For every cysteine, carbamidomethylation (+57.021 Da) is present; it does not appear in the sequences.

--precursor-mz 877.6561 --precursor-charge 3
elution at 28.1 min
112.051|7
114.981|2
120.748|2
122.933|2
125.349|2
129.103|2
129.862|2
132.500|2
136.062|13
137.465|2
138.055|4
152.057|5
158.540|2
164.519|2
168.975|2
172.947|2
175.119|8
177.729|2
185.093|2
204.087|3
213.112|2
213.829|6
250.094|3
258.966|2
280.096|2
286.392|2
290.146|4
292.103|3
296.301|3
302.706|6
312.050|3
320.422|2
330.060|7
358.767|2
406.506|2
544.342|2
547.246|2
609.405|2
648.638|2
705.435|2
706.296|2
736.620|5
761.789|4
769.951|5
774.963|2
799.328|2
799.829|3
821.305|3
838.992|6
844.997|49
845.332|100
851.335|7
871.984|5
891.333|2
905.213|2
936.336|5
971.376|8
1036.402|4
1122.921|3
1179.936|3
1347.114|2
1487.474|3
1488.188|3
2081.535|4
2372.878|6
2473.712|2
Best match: [Gln->pyro-Glu]-QVDHENDDADREDEEHS[Phospho]QEDR
Certainty: probable, 90%
Alternatives: none found
Calculated mass: 2629.9427 Da
Precursor mass error: +1.4 ppm
Explained intensity: 54%
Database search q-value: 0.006
Source protein: DmX-like protein 2 (DMXL2, Q8TDJ6)
Protein positions: 418-438
Taxon: Homo sapiens
Precursor neutral mass: 2629.946 Da
Residues the ladder does not order: Q1-D7, A9-D13, E14-S17, Q18-E19
Assigned peaks: prec-H3PO4+++ isotope (845.332), prec-H3PO4+++ (844.997), y(16)-H3PO4++ (971.376), y(1) (175.119), prec-NH3+++ (871.984), b(8) (936.336), b(13)++ (761.789), y(2) (290.146), b(7) (821.305), b(20)-H3PO4++ (1179.936), y(13)-H3PO4++ isotope (799.829), y(13)-H3PO4++ (799.328), y(11)-H3PO4++ (706.296), y(4) (547.246)

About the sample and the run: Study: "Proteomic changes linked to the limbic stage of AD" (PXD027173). The sample material stems from Homo sapiens. The sample: material: brain tissue, hippocampal formation; clinical group: Alzheimer's disease (Braak stage III-IV); extract: Fe(III)-IMAC phosphopeptide enrichment. Enzyme: trypsin. The instrument in this experiment was Q Exactive HF; ions were fragmented by HCD.